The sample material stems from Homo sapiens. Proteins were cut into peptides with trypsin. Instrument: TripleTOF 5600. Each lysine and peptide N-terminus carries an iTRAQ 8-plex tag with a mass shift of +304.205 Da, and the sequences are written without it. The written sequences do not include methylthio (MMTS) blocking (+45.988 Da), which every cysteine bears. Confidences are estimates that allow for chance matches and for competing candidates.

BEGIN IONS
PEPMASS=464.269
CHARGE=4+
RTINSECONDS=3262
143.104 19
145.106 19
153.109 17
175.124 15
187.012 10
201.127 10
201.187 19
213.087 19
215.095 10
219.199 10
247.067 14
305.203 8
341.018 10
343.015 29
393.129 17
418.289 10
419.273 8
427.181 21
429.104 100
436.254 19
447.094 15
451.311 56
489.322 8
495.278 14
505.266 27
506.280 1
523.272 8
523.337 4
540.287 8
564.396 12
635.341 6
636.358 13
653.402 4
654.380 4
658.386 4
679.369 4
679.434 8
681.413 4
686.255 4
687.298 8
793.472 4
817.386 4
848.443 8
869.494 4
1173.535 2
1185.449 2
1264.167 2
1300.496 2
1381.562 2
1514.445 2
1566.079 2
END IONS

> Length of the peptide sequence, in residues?
11 amino acid residues.

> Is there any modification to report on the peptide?
None.

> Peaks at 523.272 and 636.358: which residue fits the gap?
Spacing 113.086 -> leucine or isoleucine (L/I), residue mass 113.084.

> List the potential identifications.
  MSLPDVDLDLK 0.99

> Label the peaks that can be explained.
mz,ion
427.181,PDVD internal
436.254,b1
451.311,y1
495.278,a2
505.266,b2-H2O
523.272,b2
564.396,y2
636.358,b3
679.434,y3
848.443,b5

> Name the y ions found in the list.
y1, y2 and y3.

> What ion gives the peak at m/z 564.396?
Assignment for m/z 564.396: y2, i.e. the last 2 residues (LK), charge 1+.

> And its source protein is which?
Neuroblast differentiation-associated protein AHNAK (AHNAK, Q09666), residues 1067 to 1077.